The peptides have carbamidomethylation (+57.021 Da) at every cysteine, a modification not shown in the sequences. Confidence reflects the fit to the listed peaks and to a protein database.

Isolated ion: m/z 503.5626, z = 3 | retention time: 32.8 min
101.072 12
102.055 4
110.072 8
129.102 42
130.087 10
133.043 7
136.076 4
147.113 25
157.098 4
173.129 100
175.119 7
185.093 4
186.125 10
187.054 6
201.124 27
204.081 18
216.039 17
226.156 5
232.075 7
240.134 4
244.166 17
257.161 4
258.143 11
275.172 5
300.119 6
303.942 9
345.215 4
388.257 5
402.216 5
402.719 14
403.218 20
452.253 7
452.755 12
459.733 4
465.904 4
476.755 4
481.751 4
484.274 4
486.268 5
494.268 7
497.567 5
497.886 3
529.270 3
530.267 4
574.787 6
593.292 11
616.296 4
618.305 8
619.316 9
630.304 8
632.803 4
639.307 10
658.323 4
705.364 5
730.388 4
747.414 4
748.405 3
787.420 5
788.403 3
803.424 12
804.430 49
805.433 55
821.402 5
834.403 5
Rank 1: CAEADKESCLTPK 0.99
PTMs: only the fixed ones
Mass error: +0.9 ppm
Backbone bonds with an ion: 8 of 12
Source protein: Albumin (Alb, P07724)
Position in protein: 193-205
Protein's organism: Mus musculus
Precursor neutral mass: 1507.666 Da
Labelled peaks:
Imm-E: 102.055
y1-H2O: 129.102
y1-NH3: 130.087
a1: 133.043
y1: 147.113
a2: 204.081
y2-H2O: 226.156
b2: 232.075
y2: 244.166
y3: 345.215
y8++: 481.751
parent-NH3+++: 497.886
y9-H2O++: 530.267
y10++: 574.787
y11-H2O++: 630.304
y11++: 639.307
y6: 705.364
y7: 834.403

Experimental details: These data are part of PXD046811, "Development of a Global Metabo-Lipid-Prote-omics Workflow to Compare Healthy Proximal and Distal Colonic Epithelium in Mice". This sample is of Mus musculus origin. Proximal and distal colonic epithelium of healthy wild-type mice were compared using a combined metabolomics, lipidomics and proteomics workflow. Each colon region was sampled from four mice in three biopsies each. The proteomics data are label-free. The sample: genotype: wild type; health: healthy. Peptides were generated by digestion with trypsin. The peptide ions were fragmented by HCD; the mass spectrometer was Q Exactive HF-X.